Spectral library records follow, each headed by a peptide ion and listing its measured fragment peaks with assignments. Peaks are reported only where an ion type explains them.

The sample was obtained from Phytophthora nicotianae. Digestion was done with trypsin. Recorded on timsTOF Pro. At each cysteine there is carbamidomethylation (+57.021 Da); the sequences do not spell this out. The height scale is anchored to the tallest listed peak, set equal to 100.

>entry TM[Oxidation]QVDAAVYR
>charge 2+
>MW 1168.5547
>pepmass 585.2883
m/z (Th),I(rel),annotation
921.484,100,y8+
1169.568,97,precursor+
694.355,62,y6+
793.426,55,y7+
1068.538,18,y9+
904.456,17,y8-NH3+
579.328,13,y5+
476.222,8,b4+
249.092,7,b2+
377.152,7,b3+
508.289,7,y4+
448.223,7,a4+
591.246,5,b5+
526.245,5,y9-NH3++
576.282,3,precursor-H2O++
832.378,3,b8+
313.154,2,b3-CH4SO+
733.321,2,b7+
338.186,2,y2+
662.293,1,b6+
Assignment confidence: 0.99

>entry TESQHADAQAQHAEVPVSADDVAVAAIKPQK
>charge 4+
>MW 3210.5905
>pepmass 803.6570
m/z (Th),I(rel),annotation
3211.610,100,precursor+
2187.965,15,b21+
1603.703,11,b15+
755.480,7,y7+
2287.039,6,b22+
1799.844,6,b17+
684.444,6,y6+
2457.140,4,b24+
925.587,4,y9+
854.548,3,y8+
613.407,3,y5+
1504.650,2,b14+
2072.937,2,b20+
1886.844,2,b18+
585.254,2,internal PVSADD
1836.995,2,y18+
372.223,1,y3+
1375.595,1,b13+
500.327,1,y4+
729.986,1,b21+++
2558.321,1,y25+
Assignment confidence: 0.99

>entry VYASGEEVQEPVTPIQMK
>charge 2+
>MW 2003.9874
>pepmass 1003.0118
m/z (Th),I(rel),annotation
2005.003,100,precursor+
913.520,15,y8+
616.352,10,y5+
1092.491,7,b10+
1042.561,6,y9+
736.314,6,b7+
835.384,6,b8+
963.439,6,b9+
717.401,5,y6+
1389.666,4,b13+
1170.629,4,y10+
1671.831,3,y15+
607.276,3,b6+
871.932,3,y16++
Assignment confidence: 0.99

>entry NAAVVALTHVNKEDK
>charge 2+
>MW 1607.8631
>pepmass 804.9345
m/z (Th),I(rel),annotation
1608.876,100,precursor+
633.323,2,y5+
1462.786,2,b14+
970.505,2,y8+
869.449,2,y7+
455.263,2,b5+
1154.619,2,y10+
356.193,1,b4+
526.299,1,b6+
740.442,1,b8+
1083.580,1,y9+
Assignment confidence: 0.90